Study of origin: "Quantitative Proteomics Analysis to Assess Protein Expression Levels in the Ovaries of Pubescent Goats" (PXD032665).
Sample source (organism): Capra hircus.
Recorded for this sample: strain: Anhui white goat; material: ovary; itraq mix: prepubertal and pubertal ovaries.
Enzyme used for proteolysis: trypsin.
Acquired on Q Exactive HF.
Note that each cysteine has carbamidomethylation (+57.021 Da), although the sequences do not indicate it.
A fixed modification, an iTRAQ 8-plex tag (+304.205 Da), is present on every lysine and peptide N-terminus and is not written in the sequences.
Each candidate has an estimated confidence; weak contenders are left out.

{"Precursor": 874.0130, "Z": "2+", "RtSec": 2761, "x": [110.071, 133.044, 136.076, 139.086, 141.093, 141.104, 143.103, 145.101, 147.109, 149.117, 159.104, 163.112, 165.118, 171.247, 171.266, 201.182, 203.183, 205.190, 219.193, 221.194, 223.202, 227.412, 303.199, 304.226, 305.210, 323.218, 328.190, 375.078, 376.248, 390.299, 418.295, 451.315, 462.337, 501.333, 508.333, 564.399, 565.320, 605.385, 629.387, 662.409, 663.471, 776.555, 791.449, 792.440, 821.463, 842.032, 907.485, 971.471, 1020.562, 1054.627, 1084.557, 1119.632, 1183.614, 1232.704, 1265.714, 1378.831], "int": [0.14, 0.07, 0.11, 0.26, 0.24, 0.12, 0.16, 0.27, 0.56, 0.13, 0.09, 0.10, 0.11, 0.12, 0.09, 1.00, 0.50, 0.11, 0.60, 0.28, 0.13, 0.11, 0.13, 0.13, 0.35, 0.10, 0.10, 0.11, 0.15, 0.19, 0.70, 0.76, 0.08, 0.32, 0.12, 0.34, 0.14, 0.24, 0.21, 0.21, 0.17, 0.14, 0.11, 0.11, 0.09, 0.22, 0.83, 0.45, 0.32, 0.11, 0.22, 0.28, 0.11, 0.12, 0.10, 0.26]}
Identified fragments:
- 451.315: y1 +K
- 564.399: y2 +I
- 663.471: y3 +V
- 776.555: y4 +I
- 1054.627: y6 +YD
- 418.295: b1 +L
- 565.320: b2 +M(+15.99)
- 971.471: b5 +QYD
- 1084.557: b6 +I
- 1183.614: b7 +V
- 501.333: b2-CH4SO
- 629.387: b3-CH4SO
- 1020.562: b6-CH4SO
- 1119.632: b7-CH4SO
- 1232.704: b8-CH4SO
- 390.299: a1
- 136.076: imm(Y)
- 305.210: whole tag
Possible identities: {"LM(+15.99)QYDIVIK": 0.99}
Calculated mass: 1746.0211 Da
Precursor error: -5.5 ppm
Intensity explained: 38%
Bond coverage: 7 of 8
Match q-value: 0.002
Precursor neutral mass: 1746.011 Da
Stretches of unproven order: Y4-D5